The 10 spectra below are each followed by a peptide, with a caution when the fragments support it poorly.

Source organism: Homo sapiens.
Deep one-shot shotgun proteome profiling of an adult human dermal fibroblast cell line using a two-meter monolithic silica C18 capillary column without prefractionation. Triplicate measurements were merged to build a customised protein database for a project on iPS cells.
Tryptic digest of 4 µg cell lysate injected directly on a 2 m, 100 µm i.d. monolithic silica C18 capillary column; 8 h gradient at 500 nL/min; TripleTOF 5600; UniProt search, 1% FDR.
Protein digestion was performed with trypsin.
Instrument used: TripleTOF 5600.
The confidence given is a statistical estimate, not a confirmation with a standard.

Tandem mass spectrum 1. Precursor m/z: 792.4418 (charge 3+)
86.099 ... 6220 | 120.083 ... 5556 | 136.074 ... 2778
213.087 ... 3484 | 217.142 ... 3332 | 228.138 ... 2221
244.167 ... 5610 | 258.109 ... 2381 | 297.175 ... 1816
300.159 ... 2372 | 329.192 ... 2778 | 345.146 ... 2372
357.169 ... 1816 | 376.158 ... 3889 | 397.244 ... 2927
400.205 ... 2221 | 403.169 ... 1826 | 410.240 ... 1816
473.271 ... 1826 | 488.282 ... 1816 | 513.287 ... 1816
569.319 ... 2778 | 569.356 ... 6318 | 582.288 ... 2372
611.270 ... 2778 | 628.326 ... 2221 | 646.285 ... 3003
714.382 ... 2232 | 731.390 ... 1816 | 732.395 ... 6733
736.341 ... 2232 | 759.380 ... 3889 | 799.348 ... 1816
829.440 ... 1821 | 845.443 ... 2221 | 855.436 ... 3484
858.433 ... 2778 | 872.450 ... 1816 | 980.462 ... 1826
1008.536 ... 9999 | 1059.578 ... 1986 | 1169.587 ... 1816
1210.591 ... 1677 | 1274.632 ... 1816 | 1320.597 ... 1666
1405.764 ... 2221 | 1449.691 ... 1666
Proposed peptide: IMDATNILVSPLVYLYPDIPK
ID confidence: 0.90
Other contenders: -
Monoisotopic mass: 2374.2858 Da
Bond coverage: 7 of 20
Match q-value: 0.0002
Matched peaks: Imm-L/I 86.099; Imm-Y 136.074; y2 244.167; internal LVSP 397.244; internal PLVY 473.271; y5 569.319; b6 646.285; y6-18 714.382; y6 732.395; b7 759.380; b8-17 855.436; b8 872.450; y8 1008.536

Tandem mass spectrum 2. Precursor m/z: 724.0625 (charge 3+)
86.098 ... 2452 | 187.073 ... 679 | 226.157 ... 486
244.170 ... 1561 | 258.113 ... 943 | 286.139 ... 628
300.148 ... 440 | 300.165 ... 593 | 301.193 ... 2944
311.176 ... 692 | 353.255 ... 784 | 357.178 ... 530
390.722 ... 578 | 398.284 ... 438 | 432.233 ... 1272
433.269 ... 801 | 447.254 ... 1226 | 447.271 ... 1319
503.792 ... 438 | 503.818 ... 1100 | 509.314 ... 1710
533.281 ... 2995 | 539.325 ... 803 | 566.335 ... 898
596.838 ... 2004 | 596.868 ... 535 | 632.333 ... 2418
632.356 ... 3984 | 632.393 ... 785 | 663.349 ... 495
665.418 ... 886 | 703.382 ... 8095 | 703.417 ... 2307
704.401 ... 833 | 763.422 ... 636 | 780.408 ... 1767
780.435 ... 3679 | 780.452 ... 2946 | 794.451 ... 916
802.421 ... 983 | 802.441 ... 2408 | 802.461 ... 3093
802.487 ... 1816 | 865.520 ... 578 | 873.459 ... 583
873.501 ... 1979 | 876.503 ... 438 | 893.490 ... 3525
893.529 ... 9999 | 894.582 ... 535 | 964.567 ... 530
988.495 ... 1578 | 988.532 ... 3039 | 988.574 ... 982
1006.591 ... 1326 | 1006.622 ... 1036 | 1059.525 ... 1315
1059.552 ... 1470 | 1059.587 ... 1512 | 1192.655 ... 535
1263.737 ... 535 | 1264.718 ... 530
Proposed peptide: GNKAGVQWHDLGSLQPLPPR
ID confidence: 0.60
Other contenders: GAPQGSGWAGASRLAELLSGKR picked at isotope +1 (0.10)
The fragments do not clearly separate these candidates.
Matched peaks (best match): Imm-L/I 86.098; b3 300.165; y10(2+) 539.325; y11(2+) 596.838; y9 964.567; y11 1192.655

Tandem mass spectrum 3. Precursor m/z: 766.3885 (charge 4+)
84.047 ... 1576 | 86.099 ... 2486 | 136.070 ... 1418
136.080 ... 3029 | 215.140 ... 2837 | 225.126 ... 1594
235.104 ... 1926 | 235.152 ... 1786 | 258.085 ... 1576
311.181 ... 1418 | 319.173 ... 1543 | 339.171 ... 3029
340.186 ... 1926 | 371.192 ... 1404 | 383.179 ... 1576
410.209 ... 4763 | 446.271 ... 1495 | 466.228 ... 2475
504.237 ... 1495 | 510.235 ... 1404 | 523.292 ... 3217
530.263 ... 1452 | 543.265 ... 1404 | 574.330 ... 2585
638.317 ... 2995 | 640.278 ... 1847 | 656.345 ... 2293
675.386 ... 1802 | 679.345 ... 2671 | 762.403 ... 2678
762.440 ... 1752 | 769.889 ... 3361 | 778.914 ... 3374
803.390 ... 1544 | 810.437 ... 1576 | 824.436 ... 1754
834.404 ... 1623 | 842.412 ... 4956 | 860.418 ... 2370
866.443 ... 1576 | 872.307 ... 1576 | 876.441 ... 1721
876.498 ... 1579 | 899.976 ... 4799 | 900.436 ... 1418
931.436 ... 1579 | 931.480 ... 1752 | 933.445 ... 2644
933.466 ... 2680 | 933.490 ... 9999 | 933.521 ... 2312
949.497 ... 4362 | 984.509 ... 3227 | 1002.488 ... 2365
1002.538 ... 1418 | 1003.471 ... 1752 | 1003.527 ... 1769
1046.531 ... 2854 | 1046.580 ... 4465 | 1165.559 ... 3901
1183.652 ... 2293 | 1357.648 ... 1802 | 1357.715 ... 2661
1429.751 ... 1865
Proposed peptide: ELGGAIDFGAAYVLEQASSHIGNSTQATVR
ID confidence: 0.90
Other contenders: -
Monoisotopic mass: 3061.5105 Da
Bond coverage: 12 of 29
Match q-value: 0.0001
Matched peaks: Imm-L/I 86.099; a2 215.140; b2-18 225.126; b4-18 339.171; internal LEQ 371.192; b5-18 410.209; y4 446.271; b6-18 523.292; y5 574.330; b7-18 638.317; y6 675.386; y13(2+) 679.345; y7 762.403; y15-18(2+) 769.889; b8 803.390; y16-18(2+) 834.404; b9-18 842.412; b9 860.418; y8 876.441; b10 931.436; y9 933.466; y18(2+) 949.497; b11 1002.488; b12 1165.559

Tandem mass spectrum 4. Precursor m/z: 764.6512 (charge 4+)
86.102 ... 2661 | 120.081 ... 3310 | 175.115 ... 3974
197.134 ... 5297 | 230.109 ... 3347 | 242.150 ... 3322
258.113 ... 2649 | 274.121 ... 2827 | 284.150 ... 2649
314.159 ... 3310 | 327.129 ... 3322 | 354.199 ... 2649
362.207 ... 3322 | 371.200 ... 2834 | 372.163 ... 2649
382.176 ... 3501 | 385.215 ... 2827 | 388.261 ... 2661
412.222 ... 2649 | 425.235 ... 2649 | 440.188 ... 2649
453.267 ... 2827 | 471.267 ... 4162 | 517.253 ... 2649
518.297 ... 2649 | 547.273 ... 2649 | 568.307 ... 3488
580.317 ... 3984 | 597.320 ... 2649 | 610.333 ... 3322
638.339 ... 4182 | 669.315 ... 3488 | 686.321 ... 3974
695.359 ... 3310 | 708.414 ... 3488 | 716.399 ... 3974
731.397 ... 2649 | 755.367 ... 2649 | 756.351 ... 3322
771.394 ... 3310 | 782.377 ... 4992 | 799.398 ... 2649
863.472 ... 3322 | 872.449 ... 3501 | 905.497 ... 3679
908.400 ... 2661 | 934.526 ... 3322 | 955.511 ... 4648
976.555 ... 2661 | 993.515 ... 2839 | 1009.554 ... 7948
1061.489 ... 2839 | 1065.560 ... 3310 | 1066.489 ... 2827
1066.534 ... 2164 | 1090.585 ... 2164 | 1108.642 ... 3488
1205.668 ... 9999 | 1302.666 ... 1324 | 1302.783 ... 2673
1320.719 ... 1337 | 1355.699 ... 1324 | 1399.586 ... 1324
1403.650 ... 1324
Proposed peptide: QISDNQILLQELGPGDGIVMAFDNVLQK
ID confidence: 0.90
Other contenders: -
Monoisotopic mass: 3054.5696 Da
Bond coverage: 8 of 27
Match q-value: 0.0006
Matched peaks: Imm-F 120.081; b2 242.150; y3 388.261; b6 686.321; y6 716.399; b7-17 782.377; b7 799.398; y7 863.472; y8 934.526; y9 1065.560; y25-17(2+) 1355.699

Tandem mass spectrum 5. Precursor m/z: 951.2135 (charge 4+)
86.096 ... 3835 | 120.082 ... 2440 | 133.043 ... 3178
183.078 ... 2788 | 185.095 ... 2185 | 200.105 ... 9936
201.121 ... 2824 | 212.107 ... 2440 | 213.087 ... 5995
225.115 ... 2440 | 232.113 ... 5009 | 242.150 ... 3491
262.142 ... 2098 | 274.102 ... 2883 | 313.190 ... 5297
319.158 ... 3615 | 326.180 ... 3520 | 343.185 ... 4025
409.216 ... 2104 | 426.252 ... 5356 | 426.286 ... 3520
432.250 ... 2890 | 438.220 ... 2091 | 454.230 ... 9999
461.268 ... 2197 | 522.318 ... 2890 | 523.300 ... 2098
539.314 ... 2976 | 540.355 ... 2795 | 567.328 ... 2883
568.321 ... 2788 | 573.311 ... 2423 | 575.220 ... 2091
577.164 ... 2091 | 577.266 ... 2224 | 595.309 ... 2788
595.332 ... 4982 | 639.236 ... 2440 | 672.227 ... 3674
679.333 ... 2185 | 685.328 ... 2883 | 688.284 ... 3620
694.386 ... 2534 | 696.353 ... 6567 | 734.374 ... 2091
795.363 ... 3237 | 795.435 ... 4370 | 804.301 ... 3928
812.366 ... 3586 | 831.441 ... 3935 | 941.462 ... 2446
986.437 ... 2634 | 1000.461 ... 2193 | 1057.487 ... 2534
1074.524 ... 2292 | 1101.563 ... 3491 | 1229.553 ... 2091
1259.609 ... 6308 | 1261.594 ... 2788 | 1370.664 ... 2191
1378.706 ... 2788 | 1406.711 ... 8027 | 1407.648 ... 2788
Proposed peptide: AQILLDC(cam)GEDNIC(cam)VPDLQLEVFGEQNHVYLGDK
ID confidence: 0.90
Other contenders: -
Monoisotopic mass: 3800.8026 Da
Bond coverage: 11 of 32
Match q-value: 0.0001
Matched peaks: Imm-L/I 86.096; Imm-F 120.082; Imm-C(cam) 133.043; b2-17 183.078; b2 200.105; y2 262.142; b3 313.190; y3 319.158; y4 432.250; internal PDLQ 454.230; y5 595.309; y6 694.386; y19(3+) 734.374; y7 831.441; b11 1229.553; y11 1259.609

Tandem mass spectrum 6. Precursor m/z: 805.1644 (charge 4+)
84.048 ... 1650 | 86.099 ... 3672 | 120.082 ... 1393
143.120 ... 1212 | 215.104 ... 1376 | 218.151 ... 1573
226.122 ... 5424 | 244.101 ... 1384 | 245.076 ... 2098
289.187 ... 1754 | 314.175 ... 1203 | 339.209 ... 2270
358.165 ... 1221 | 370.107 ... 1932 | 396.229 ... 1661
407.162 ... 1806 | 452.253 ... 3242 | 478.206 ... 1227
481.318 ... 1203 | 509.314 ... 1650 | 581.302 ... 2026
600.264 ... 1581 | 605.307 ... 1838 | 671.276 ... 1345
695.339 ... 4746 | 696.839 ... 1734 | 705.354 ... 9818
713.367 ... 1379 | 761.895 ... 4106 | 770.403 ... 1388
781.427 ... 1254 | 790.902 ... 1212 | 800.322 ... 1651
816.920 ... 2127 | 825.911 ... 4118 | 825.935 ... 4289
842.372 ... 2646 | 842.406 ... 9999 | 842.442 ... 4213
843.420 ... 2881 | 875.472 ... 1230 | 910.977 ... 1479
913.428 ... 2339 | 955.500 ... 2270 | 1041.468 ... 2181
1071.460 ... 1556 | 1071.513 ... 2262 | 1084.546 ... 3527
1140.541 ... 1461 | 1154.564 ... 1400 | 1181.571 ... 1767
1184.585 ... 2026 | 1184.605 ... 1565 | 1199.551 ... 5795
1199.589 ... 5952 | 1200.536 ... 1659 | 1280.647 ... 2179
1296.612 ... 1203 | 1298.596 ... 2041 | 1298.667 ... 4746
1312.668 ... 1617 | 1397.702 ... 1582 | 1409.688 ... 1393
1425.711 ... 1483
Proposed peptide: GLPQLGTLGAGNHYAEIQVVDEIFNEYAAK
ID confidence: 0.90
Other contenders: -
Monoisotopic mass: 3216.6091 Da
Bond coverage: 12 of 29
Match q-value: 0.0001
Matched peaks: Imm-L/I 86.099; Imm-F 120.082; a2 143.120; y2 218.151; y3 289.187; internal AEI 314.175; internal DEI 358.165; b4 396.229; y4 452.253; a5 481.318; b5 509.314; y5 581.302; y6 695.339; y7 842.406; b18(2+) 910.977; y8 955.500; y9 1084.546; y10-18 1181.571; y10 1199.551; y11-18 1280.647; y12 1397.702

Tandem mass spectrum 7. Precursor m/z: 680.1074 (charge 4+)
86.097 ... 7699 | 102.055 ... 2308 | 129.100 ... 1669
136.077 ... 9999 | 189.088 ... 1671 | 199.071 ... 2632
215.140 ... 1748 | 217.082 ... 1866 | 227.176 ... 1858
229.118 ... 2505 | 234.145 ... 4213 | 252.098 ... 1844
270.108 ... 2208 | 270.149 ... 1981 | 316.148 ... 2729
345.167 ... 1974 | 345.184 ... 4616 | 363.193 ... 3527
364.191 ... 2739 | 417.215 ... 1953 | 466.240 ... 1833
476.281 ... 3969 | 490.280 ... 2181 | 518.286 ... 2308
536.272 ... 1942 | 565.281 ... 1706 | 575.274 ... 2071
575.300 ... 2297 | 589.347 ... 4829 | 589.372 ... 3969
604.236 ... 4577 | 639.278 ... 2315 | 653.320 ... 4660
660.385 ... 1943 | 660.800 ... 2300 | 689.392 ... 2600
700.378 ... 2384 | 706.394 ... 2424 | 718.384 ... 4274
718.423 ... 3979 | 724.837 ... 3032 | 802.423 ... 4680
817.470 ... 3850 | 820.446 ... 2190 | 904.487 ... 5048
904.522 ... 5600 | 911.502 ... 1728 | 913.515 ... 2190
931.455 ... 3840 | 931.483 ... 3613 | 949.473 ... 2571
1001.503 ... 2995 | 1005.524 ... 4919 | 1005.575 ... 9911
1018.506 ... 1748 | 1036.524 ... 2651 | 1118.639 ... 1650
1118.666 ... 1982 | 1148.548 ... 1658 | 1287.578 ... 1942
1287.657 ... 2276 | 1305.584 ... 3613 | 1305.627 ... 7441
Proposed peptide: EAVVHGLNESEASYLITSVELLESK
ID confidence: 0.90
Other contenders: -
Monoisotopic mass: 2716.3807 Da
Bond coverage: 11 of 24
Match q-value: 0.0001
Matched peaks: Imm-L/I 86.097; a1 102.055; Imm-Y 136.077; internal TS 189.088; internal ES-18 199.071; internal IT 215.140; internal ES 217.082; internal LI 227.176; internal VE 229.118; y2 234.145; y3 363.193; internal SYL 364.191; b9-18(2+) 466.240; b6-18 575.300; y5 589.347; b13-18(2+) 653.320; y12-17(2+) 689.392; y6-18 700.378; b7 706.394; y6 718.384; b8-18 802.423; y7 817.470; b8 820.446; y8 904.487; b9-18 931.455; b9 949.473; b10-18 1018.506; b10 1036.524; y10 1118.639; b13-18 1305.627

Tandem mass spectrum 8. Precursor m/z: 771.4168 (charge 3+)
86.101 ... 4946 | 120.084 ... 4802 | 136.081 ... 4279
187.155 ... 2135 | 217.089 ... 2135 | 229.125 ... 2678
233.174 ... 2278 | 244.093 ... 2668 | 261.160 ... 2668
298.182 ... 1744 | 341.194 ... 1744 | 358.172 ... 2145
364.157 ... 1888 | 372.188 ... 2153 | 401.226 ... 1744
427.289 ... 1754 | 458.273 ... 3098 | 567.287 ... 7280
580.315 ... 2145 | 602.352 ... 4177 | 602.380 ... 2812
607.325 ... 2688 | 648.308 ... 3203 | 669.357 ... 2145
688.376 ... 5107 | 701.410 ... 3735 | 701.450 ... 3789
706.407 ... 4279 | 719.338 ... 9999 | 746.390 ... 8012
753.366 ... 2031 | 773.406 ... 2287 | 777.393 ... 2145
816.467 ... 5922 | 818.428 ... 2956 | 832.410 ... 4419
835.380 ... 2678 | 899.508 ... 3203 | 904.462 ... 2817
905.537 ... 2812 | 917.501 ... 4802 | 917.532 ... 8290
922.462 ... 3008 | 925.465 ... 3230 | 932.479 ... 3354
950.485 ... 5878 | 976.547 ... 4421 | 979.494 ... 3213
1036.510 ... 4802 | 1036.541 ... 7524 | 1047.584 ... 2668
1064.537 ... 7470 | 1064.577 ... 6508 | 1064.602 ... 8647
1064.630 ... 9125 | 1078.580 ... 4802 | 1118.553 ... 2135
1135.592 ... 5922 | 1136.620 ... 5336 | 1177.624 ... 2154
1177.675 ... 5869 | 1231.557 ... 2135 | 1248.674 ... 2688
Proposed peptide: ENILHVSENVIFTDVNSILR
ID confidence: 0.90
Other contenders: -
Monoisotopic mass: 2311.2172 Da
Bond coverage: 9 of 19
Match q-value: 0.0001
Matched peaks: Imm-F 120.084; b2 244.093; y5 602.352; b5 607.325; b6-18 688.376; y7 816.467; y8-18 899.508; b8-18 904.462; y8 917.501; b8 922.462; b9 1036.510; y9 1064.577; b10-17 1118.553; b10 1135.592; y10 1177.675; b11 1248.674

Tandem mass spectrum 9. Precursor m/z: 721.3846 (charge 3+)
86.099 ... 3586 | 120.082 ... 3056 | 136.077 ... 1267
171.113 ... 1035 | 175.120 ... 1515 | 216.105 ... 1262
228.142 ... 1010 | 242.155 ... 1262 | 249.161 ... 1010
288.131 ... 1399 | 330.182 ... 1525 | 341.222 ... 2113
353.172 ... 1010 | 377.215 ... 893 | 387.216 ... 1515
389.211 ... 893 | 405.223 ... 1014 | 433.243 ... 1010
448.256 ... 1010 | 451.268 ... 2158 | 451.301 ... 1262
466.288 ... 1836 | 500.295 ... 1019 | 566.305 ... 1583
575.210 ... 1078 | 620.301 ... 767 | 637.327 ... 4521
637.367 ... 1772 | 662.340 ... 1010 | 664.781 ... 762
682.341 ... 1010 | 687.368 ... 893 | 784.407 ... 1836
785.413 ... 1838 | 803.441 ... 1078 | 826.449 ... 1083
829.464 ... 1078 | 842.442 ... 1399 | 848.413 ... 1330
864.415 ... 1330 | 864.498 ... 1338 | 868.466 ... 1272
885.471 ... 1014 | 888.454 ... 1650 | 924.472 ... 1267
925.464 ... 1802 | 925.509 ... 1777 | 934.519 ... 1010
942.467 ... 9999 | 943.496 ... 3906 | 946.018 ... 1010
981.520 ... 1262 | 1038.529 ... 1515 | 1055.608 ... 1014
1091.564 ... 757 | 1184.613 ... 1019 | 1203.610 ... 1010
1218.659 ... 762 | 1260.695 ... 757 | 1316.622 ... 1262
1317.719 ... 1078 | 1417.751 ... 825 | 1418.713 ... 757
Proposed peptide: AVFSILNTGGFLGTFADYIR
ID confidence: 0.90
Other contenders: -
Monoisotopic mass: 2161.1208 Da
Bond coverage: 7 of 19
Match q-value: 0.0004
Matched peaks: Imm-L/I 86.099; Imm-F 120.082; Imm-Y 136.077; b2 171.113; y1 175.120; internal ILN 341.222; y3 451.268; b5-18 500.295; y4 566.305; y5-17 620.301; y5 637.327; y6 784.407; y6 isotope 785.413; b9-18 885.471; y8-18 924.472; y8 942.467; b10-17 943.496; y9-17 1038.529; y10-18 1184.613

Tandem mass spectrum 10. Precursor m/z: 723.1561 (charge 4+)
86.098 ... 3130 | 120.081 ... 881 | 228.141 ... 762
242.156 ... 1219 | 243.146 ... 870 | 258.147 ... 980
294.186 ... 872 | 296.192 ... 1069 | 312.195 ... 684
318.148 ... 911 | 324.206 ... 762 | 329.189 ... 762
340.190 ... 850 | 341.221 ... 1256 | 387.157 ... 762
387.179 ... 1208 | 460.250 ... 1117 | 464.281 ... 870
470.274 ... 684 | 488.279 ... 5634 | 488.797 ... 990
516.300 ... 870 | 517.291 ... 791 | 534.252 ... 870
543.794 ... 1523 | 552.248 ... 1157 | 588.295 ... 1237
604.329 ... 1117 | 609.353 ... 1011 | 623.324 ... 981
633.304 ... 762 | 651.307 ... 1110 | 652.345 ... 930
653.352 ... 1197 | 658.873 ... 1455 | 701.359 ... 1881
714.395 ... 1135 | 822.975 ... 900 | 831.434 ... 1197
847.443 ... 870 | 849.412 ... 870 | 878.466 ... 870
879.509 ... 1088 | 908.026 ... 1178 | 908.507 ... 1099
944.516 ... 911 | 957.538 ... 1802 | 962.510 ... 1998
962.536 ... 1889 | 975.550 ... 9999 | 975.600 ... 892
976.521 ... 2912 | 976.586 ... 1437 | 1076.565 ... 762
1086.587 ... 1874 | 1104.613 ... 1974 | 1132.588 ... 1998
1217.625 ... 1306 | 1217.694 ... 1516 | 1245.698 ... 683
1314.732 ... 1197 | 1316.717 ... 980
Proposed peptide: VSGPYFPTLLGLSLQVLEPPQHGALQK
ID confidence: 0.90
Other contenders: -
Monoisotopic mass: 2888.5800 Da
Bond coverage: 9 of 26
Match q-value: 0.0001
Matched peaks: Imm-L/I 86.098; Imm-F 120.081; y2-17 258.147; internal PTL-18 294.186; internal PTL 312.195; internal GPY 318.148; internal LEP 340.190; internal LQV 341.221; y9(2+) 488.279; y10-18(2+) 543.794; internal PPQHGA 588.295; internal PQHGAL 604.329; a6 623.324; b6-18 633.304; b6 651.307; y12(2+) 658.873; y13-17(2+) 714.395; y15(2+) 822.975; b8 849.412; y16(2+) 879.509; y17(2+) 908.026; b9 962.510; y9 975.550; y10-18 1086.587; a11 1104.613; b11 1132.588; y11 1217.694; b12 1245.698; b13-18 1314.732; y12 1316.717